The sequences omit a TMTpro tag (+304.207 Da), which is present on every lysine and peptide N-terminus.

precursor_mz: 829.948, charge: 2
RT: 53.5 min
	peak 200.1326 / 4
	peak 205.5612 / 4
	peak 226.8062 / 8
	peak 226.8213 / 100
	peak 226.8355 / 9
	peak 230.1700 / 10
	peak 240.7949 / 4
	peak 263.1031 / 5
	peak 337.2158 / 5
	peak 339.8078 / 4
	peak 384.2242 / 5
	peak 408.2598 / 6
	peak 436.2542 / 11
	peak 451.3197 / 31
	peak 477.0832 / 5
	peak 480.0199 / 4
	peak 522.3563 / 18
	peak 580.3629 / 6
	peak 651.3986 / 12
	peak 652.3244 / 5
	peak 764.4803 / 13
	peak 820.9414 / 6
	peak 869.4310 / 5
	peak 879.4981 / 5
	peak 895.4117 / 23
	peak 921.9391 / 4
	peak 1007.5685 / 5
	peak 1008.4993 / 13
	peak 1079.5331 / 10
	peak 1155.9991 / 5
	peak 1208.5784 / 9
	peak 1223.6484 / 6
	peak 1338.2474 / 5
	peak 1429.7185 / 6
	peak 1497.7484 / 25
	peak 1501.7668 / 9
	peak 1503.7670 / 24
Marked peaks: 451.3197 -> y1, 895.4117 -> b5, 764.4803 -> y4, 1008.4993 -> b6, 651.3986 -> y3, 436.2542 -> b1, 1079.5331 -> b7, 1208.5784 -> b8, 820.9414 -> precursor-H2O^2, 408.2598 -> a1, 580.3629 -> y2, 1223.6484 -> y8, 1007.5685 -> y6, 652.3244 -> b3
Candidate sequences:
1. MSEQDLAEK (prob. 99%)
Calculated mass: 1657.8842 Da | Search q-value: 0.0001 | Protein match: DNA 3'-5' helicase (Bd3139, Q6MIL6)

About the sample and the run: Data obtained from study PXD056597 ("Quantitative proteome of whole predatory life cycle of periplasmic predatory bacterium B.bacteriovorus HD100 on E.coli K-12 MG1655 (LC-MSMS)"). Sample from Bdellovibrio bacteriovorus HD100. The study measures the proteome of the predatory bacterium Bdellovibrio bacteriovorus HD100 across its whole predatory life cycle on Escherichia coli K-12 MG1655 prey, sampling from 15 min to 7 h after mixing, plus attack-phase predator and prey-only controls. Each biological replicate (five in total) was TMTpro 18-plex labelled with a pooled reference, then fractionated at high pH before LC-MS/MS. Sample details: strain: HD100 and K-12 MG1655; material: cell pellet; genotype: wild type; medium: Ca/HEPES buffer. The proteins had been digested by trypsin. Spectra were acquired on Orbitrap Fusion Lumos.